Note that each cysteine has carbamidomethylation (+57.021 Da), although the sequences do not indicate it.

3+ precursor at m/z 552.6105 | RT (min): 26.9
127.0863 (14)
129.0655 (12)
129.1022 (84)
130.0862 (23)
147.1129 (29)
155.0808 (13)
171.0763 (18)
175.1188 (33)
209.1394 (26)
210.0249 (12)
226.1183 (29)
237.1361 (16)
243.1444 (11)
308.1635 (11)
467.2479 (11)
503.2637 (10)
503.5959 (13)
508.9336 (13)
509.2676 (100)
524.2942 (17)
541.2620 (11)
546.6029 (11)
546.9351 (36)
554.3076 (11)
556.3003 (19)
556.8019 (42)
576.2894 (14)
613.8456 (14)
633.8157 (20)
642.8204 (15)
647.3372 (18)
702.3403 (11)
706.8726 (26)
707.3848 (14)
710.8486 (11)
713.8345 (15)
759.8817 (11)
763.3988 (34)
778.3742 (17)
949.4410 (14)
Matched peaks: 147.1129 [y1 +K]; 647.3372 [y5]; 778.3742 [y6 +M]; 949.4410 [y8 +GN]; 759.8817 [y13 2+]; 237.1361 [b2 +HV]; 707.3848 [b6]; 129.1022 [y1-H2O]; 130.0862 [y1-NH3]; 576.2894 [b5-H2O]; 209.1394 [a2]; 546.6029 [prec-H2O 3+]; 546.9351 [prec-NH3 3+]
Top candidate: HVNKDLGNMEENKK
Assignment confidence: very likely, 90%
Calculated mass: 1654.8097 Da
Precursor mass error: -0.0 ppm
Explained intensity: 36%
Protein: CD166 antigen (ALCAM, Q13740)
Location: 560-573
Protein's organism: Homo sapiens

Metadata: Biological source: Homo sapiens. Sample conditions: material: lung tissue; clinical group: adjacent non-malignant lung tissue; method: nanoLC-MS/MS, Q Exactive Plus, data-dependent, label-free. The protein sample was treated with trypsin for digestion. Ions fragmented via HCD.